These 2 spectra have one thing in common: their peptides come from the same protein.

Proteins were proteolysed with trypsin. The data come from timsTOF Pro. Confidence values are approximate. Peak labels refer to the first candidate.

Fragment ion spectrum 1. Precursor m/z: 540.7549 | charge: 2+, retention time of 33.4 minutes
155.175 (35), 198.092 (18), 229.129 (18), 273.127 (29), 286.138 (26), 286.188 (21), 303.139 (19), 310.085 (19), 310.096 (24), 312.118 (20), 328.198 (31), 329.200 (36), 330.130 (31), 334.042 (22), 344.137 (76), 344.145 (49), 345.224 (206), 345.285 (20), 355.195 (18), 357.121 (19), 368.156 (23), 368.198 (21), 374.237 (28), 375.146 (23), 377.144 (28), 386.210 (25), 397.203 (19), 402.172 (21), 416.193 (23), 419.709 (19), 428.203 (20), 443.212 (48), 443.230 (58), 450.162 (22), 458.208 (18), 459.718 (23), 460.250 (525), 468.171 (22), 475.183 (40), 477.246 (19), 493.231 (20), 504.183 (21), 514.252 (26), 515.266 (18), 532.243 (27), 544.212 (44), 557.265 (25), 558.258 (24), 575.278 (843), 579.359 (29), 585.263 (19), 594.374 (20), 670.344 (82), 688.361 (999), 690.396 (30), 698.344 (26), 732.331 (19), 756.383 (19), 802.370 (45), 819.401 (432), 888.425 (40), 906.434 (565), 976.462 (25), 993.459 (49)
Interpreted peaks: y(3) at 345.224, y(4) at 460.250, y(5) at 575.278, y(6) at 688.361, y(7) at 819.401, y(8) at 906.434, y(9) at 993.459, y(2)-NH3 at 229.129, y(3)-NH3 at 328.198, y(5)-H2O at 557.265, y(6)-H2O at 670.344, y(7)-NH3 at 802.370, y(8)-H2O at 888.425, precursor-NH3 2+ at 532.243, DVA internal at 286.138, DDV internal at 330.130, LDD internal at 344.145, LDDV internal at 443.212, MLDD internal at 475.183
Top hit: SSSMLDDVAR, probability 99%

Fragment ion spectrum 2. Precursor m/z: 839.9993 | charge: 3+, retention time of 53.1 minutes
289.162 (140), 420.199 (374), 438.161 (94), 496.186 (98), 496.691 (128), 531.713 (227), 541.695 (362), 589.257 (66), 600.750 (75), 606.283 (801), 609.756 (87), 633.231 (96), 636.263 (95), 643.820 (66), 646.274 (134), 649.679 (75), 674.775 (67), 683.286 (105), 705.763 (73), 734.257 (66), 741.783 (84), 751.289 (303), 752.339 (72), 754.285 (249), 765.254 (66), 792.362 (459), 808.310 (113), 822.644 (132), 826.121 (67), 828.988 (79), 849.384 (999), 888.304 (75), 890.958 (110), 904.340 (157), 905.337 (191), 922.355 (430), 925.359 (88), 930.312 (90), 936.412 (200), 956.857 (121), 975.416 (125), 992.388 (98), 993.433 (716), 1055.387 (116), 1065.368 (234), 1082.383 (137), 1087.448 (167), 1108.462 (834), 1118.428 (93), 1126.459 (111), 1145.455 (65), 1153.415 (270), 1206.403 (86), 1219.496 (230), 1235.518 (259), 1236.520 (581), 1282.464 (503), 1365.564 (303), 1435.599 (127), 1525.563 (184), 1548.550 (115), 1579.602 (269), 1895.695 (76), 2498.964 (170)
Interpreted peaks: y(2) at 289.162, y(3) at 420.199, y(4) at 606.283, y(5) at 792.362, y(6) at 849.384, y(7) at 936.412, y(8) at 993.433, y(9) at 1108.462, y(10) at 1236.520, y(11) at 1365.564, y(11) 2+ at 683.286, y(18) 2+ at 1087.448, b(5) at 636.263, b(6) at 751.289, b(7) at 808.310, b(8) at 922.355, b(9) at 1082.383, b(9) 2+ at 541.695, b(10) at 1153.415, b(11) at 1282.464, b(12) 2+ at 705.763, b(13) at 1525.563, b(17) 2+ at 956.857, y(4)-NH3 at 589.257, y(8)-H2O at 975.416, y(10)-NH3 at 1219.496, y(10)-H2O 2+ at 609.756, y(11)-NH3 2+ at 674.775, y(13)-NH3 at 1579.602, b(6)-NH3 at 734.257, b(8)-H2O at 904.340, b(9)-NH3 at 1065.368
Top hit: DNDKYDGNC(cam)AEQDGSGWWMNR, probability 99%

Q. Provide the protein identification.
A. Fibrinogen gamma chain (fgg, A0A8D0CT84, Sander lucioperca).

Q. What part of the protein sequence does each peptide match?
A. SSSMLDDVAR (107-116), DNDKYDGNCAEQDGSGWWMNR (339-359).

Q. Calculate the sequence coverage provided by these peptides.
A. Residue count: 31 covered of 430 total (7%).